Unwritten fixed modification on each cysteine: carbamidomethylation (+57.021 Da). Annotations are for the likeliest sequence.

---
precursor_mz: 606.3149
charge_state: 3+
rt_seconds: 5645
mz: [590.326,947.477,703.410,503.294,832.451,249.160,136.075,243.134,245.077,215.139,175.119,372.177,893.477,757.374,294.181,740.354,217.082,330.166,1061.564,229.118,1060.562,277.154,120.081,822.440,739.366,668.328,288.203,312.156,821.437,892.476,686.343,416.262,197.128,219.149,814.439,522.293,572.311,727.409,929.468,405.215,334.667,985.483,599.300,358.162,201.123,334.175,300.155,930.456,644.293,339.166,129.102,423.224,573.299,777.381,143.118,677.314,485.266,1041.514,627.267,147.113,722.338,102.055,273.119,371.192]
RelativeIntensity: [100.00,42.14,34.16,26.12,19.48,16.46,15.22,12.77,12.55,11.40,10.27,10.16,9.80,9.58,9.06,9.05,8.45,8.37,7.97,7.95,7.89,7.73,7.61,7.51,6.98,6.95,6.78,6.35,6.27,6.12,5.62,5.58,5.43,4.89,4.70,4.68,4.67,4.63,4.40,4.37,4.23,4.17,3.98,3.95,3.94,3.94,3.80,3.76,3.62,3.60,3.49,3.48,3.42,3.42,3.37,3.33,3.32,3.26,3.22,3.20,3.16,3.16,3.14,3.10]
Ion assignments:
m/z 175.12: y1
m/z 288.20: y2
m/z 416.26: y3
m/z 503.29: y4
m/z 590.33: y5
m/z 703.41: y6
m/z 832.45: y7
m/z 947.48: y8
m/z 1060.56: y9
m/z 243.13: b2
m/z 372.18: b3
m/z 485.27: b4
m/z 599.30: b5
m/z 757.37: b7
m/z 985.48: b9
m/z 572.31: y5-H2O
m/z 573.30: y5-NH3
m/z 814.44: y7-H2O
m/z 929.47: y8-H2O
m/z 930.46: y8-NH3
m/z 668.33: b6-H2O
m/z 739.37: b7-H2O
m/z 215.14: a2
m/z 201.12: int(IS)
m/z 217.08: int(DE-CO)
m/z 229.12: int(ID)
m/z 245.08: int(DE)
m/z 273.12: int(NSA)
m/z 300.16: int(AID)
m/z 312.16: int(EIS-H2O)
m/z 330.17: int(EIS)
m/z 358.16: int(IDE)
m/z 102.06: immonium E
m/z 1061.56: y9 isotope
Top candidate: IEQ[Deamidated]LNSAIDEISSQLR (more likely than not); else IEQLN[Deamidated]SAIDEISSQLR (less likely)
The fragments leave the site open.
Precursor neutral mass: 1815.923 Da

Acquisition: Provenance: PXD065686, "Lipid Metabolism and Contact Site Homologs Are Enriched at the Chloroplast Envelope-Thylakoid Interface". Sample origin: Lathyrus oleraceus. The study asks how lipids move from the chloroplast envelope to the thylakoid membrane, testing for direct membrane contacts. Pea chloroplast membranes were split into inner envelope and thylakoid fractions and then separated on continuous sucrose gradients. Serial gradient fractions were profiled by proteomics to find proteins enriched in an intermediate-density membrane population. Peptides were produced with trypsin as the protease. For these measurements the instrument was Orbitrap Eclipse.